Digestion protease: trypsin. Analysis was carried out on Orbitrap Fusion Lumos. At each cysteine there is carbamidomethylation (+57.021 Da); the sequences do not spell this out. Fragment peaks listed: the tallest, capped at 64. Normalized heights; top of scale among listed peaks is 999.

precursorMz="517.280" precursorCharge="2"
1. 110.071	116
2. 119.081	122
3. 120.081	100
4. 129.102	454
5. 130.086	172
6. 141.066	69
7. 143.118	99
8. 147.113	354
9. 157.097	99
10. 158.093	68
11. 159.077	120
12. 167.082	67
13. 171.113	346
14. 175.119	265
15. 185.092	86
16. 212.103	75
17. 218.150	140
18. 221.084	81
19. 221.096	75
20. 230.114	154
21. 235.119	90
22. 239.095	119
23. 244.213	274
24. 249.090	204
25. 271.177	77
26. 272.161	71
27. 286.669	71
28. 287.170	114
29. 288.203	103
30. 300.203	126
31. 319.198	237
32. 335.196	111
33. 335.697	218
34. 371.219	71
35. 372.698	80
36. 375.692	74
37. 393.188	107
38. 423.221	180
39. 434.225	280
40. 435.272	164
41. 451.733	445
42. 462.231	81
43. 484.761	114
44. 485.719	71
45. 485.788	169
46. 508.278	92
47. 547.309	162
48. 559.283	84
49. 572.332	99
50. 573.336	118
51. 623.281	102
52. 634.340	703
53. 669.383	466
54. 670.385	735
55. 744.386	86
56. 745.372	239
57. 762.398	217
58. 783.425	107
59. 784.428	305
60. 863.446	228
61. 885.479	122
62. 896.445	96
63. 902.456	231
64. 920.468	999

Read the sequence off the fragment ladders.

The precursor is at m/z 517.280, its charge is 2+, and its neutral mass is 1032.545 Da.

The y ions, taken from the C-terminus, build up from water plus a proton (19.018):
y1 147.113: +128.095 = K
y2 218.150: +71.037 = A
y3 319.198: +101.048 = T
y4 434.225: +115.027 = D
y5 547.309: +113.084 = L/I
y6 634.340: +87.031 = S
y7 762.398: +128.058 = Q
y8 863.446: +101.048 = T
y9 920.468: +57.022 = G
MH+ - last y ion: 113.08 = L/I

b series, N-terminal residue first, counted from a proton (1.007):
b2 171.113: +170.106 = maybe A + V, or G + L/I; order not shown
b3 272.161: +101.048 = T

The assignment is IGTQSIDTAK, and calculation gives its mass as 1032.545 Da. The ladders do not distinguish L from I.

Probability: 0.99
Ion assignments: 920.468 y9, 634.340 y6, 129.102 y1-H2O, 451.733 y9-H2O(2+), 147.113 y1, 171.113 b2, 434.225 y4, 745.372 y7-NH3, 319.198 y3, 902.456 y9-H2O, 863.446 y8, 762.398 y7, 423.221 y8-H2O(2+), 130.086 y1-NH3, 547.309 y5, 230.114 int. TQ, 218.150 y2, 159.077 int. GT, 143.118 a2, 508.278 prec-H2O(2+), 744.386 y7-H2O, 372.698 y7-H2O(2+), 212.103 int. TQ-H2O, 272.161 b3, 141.066 int. GT-H2O
Further peaks fit a co-eluting peptide: M[Oxidation]TNPHFIR (2+, m/z 516.26): 175.119 y1, 249.090 b2, 288.203 y2, 435.272 y3, 572.332 y4, 669.383 y5, 783.425 y6